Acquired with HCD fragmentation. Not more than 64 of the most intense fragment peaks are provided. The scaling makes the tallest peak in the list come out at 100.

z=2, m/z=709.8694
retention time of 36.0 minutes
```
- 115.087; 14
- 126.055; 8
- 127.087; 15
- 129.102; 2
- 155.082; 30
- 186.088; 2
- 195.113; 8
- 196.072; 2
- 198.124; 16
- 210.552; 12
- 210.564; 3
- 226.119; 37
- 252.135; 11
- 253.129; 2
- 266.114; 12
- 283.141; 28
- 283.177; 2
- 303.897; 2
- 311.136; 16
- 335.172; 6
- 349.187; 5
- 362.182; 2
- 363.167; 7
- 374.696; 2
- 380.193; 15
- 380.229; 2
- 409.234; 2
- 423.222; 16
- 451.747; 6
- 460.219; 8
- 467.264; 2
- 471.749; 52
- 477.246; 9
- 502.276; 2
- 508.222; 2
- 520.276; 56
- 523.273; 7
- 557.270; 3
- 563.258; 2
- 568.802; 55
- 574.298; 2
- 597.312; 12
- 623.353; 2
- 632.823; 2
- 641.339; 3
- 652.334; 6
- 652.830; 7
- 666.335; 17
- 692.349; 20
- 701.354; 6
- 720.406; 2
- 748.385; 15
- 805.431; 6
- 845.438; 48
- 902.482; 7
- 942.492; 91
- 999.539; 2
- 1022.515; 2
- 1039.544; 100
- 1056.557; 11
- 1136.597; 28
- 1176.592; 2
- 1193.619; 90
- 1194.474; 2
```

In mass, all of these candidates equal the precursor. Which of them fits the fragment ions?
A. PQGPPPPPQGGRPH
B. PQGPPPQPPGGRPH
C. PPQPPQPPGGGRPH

The answer is A.

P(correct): 99%
Peak assignments:
127.087	internal-GP-CO
155.082	internal-GP
186.088	internal-QG
195.113	internal-PP
198.124	a2+
226.119	b2+
252.135	internal-GPP
253.129	y2+
266.114	b3-NH3+
283.141	b3+
349.187	internal-GPPP
362.182	b4-H2O+
363.167	b4-NH3+
374.696	y7++
380.193	b4+
409.234	y3+
423.222	y8++
460.219	b5-NH3+
471.749	y9++
477.246	b5+
520.276	y10++
523.273	y5+
557.270	b6-NH3+
568.802	y11++
574.298	b6+
597.312	y12++
652.830	y13-NH3++
701.354	precursor-NH3++
748.385	y7+
845.438	y8+
942.492	y9+
1022.515	y10-NH3+
1039.544	y10+
1136.597	y11+
1176.592	y12-NH3+
1193.619	y12+